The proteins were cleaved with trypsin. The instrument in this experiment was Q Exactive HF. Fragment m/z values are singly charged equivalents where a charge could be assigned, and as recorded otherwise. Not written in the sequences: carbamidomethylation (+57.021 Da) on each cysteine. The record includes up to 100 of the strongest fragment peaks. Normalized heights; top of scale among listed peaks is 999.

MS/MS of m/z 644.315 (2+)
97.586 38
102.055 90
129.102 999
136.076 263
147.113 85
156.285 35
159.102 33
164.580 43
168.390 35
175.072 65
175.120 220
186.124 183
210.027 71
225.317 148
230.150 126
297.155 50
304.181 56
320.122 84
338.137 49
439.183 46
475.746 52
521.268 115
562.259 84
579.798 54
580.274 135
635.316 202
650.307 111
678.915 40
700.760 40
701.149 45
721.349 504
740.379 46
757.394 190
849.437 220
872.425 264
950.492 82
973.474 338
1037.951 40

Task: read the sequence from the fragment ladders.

The 2+ precursor at m/z 644.315 corresponds to a neutral mass of 1286.615 Da.

y series from the C-terminal end, starting value H2O + H+ (19.018):
y1 175.120: +156.102 = R
y? 521.268: +346.148 = an unassigned stretch
y? 650.307: +129.039 = E
y? 721.349: +71.042 = A
y? 849.437: +128.088 = K
y? 950.492: +101.055 = T
MH+ exceeds the last y ion by 337.13, corresponding to an unassigned stretch

b series, N-terminal residue first, counted from a proton (1.007):
b2 175.072: +174.065 = possibly S + S
b3 338.137: +163.065 = Y
b4 439.183: +101.046 = T

Sequence with mass gaps: {174.065}YTKAE{346.148}R.

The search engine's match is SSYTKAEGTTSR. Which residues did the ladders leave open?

- SS: calculated 174.064, observed 174.065
- GTTS: calculated 346.149, observed 346.148
Its calculated mass is 1286.610 Da, and the precursor gives 1286.615.

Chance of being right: 99%
Assigned peaks: 102.055 [Imm-E], 136.076 [Imm-Y], 175.072 [b2], 175.120 [y1], 320.122 [b3-H2O], 338.137 [b3], 439.183 [b4], 475.746 [y9++], 521.268 [y5], 635.316 [parent-H2O++], 650.307 [y6], 721.349 [y7], 849.437 [y8], 950.492 [y9]